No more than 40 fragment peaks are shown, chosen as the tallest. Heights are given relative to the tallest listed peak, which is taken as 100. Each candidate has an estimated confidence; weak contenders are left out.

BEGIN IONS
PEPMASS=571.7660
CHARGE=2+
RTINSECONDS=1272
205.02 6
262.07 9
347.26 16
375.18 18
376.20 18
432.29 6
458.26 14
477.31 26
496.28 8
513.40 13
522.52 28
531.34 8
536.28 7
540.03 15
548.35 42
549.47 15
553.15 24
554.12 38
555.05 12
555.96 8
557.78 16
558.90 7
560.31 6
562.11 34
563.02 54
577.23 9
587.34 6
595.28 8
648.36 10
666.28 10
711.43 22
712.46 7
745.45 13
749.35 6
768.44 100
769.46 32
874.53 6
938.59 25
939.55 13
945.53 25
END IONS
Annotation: y4 at 477.31, y5 +A at 548.35, y6 +Y at 711.43, y7 +G at 768.44, y9 +GI at 938.59, b2 +GM[Oxidation] at 205.02, b3 +G at 262.07, b4 +I at 375.18, b5 +G at 432.29, b6 +Y at 595.28, b7 +A at 666.28, y5-17 at 531.34, b6-18 at 577.23, b7-18 at 648.36, b8-18 at 749.35, a4 at 347.26, prec-18^2 at 563.02, y5 isotope at 549.47, y6 isotope at 712.46, y7 isotope at 769.46, y9 isotope at 939.55
First choice: GM[Oxidation]GIGYATSNR
Match probability: 0.99
PTMs: oxidation on M2
Theoretical neutral mass: 1141.5186 Da
Error: -1.0 ppm
Share of listed intensity explained: 60%
Backbone bonds with an ion: 6 of 10
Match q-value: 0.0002
Observed mass: 1141.517 Da
Residues the ladder does not order: G1-M2, T8-R11

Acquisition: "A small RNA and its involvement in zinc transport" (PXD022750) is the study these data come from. The sample is from Haloferax volcanii. Conditions of this sample: strain: H66; genotype: wild type; material: cells; extract: cytosolic fraction; medium: Hv-Ca medium with uracil; time: exponential phase (OD650 0.6-0.74). The proteins were cleaved with trypsin. The spectra come from LTQ Orbitrap Velos, and fragmentation was by CID. The fragment scans are low resolution (about ±0.5 m/z).